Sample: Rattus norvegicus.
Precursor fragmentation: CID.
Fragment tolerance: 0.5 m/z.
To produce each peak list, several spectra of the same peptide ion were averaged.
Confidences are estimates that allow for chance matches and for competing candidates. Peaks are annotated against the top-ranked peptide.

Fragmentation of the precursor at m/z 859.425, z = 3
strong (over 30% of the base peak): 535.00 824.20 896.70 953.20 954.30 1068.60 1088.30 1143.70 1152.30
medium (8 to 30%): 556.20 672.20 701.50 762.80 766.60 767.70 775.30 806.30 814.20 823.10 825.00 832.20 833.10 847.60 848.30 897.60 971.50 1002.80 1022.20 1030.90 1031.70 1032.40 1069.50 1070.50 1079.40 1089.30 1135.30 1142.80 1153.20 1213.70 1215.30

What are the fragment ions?
y7 = 775.30, y9 = 971.50, y10 = 1068.60, y10^2+ = 535.00, y13^2+ = 701.50, y15^2+ = 823.10, y16^2+ = 896.70, y17^2+ = 953.20, y18^2+ = 1002.80, y19^2+ = 1030.90, y20^2+ = 1088.30, y21^2+ = 1152.30, y22^3+ = 806.30, b6 = 672.20, b5-17 = 556.20, y10 M+1 = 1069.50

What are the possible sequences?
C[Carbamidomethyl]LQNGVLFQDDAFPPVSHSLGFK
Confidence in the match: 0.99

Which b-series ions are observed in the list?
b6.